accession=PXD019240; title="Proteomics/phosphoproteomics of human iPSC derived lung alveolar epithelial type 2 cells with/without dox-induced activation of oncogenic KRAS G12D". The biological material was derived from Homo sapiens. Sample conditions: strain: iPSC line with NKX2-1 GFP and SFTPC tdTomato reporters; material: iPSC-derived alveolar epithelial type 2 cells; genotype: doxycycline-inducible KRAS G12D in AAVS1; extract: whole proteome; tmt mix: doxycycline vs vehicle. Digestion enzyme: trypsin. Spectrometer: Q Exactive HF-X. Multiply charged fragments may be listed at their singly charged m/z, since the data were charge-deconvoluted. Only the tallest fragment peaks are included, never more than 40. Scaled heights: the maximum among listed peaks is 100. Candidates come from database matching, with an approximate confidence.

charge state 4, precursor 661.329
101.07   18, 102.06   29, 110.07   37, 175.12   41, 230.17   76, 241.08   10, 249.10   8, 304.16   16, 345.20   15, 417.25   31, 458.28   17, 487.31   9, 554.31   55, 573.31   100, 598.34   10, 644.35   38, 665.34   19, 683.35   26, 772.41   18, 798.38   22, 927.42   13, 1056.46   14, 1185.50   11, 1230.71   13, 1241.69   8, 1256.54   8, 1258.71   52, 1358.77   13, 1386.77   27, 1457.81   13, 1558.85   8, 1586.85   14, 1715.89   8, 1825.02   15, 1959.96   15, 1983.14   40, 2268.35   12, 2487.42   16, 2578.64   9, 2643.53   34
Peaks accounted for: y1 +R = 175.12; y2 +E = 304.16; y3 +L = 417.25; y4 +H = 554.31; y5 +E = 683.35; y6 +D = 798.38; y7 +E = 927.42; y8 +E = 1056.46; y9 +E = 1185.50; y10 +A = 1256.54; b1 +[+229.1629]-D = 345.20; b2 +L = 458.28; b3 +D = 573.31; b4 +A = 644.35; b5 +Q = 772.41; b7 +EK[+229.1629] = 1258.71; b8 +Q = 1386.77; b9 +A = 1457.81; b10 +E = 1586.85; b11 +E = 1715.89; b13 +ED = 1959.96; y5-H2O = 665.34; b7-NH3 = 1241.69; a7 = 1230.71; a8 = 1358.77; a10 = 1558.85; internal-EK[+229.1629] = 487.31; Q immonium = 101.07; E immonium = 102.06; H immonium = 110.07; cleaved tag = 230.17
Putative IDs:
- [+229.1629]-DLDAQEK[+229.1629]QAEEEDEHLER (99%)
Source protein: EH domain-binding protein 1 (EHBP1, Q8NDI1) | Protein positions: 1195-1212 | Organism: Homo sapiens